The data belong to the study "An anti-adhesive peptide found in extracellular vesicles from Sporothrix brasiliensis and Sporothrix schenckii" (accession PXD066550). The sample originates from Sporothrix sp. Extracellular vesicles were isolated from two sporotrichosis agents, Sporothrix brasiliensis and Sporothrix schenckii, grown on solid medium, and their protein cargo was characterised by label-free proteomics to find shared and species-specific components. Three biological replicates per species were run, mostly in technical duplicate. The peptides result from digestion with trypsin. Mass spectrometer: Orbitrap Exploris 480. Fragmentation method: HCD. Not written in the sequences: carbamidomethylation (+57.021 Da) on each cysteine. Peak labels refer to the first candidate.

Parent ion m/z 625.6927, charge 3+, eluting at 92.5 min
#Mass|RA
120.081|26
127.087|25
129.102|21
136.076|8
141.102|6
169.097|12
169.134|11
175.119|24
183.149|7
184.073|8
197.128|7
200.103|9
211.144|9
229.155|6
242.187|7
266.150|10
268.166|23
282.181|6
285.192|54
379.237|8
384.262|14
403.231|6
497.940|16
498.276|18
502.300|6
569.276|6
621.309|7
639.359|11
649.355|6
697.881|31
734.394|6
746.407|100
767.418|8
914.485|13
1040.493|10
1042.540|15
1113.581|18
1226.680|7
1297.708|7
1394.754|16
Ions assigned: 175.119 -> y1, 403.231 -> y3, 502.300 -> y4, 639.359 -> y5, 767.418 -> y6, 914.485 -> y7, 1042.540 -> y8, 1113.581 -> y9, 1297.708 -> y11, 649.355 -> y11²⁺, 1394.754 -> y12, 697.881 -> y12²⁺, 746.407 -> y13²⁺, 497.940 -> y13³⁺, 285.192 -> b2, 384.262 -> b3, 268.166 -> b2-NH3, 129.102 -> a1, 141.102 -> internal PA-CO, 169.097 -> internal PA, 169.134 -> internal VP-CO, 197.128 -> internal VP, 200.103 -> internal AQ, 266.150 -> internal PPA, 282.181 -> internal PAL, 379.237 -> internal PPAL, 120.081 -> immonium F, 498.276 -> y13³⁺ 13C
Likeliest peptide: [+43.0058]-LKVPPALAQFQHVLDR, moderate, 70%; else LK[+43.0058]VPPALAQFQHVLDR, very low, 20%
Too few site-determining ions to place the modification firmly.
Measured neutral mass: 1874.056 Da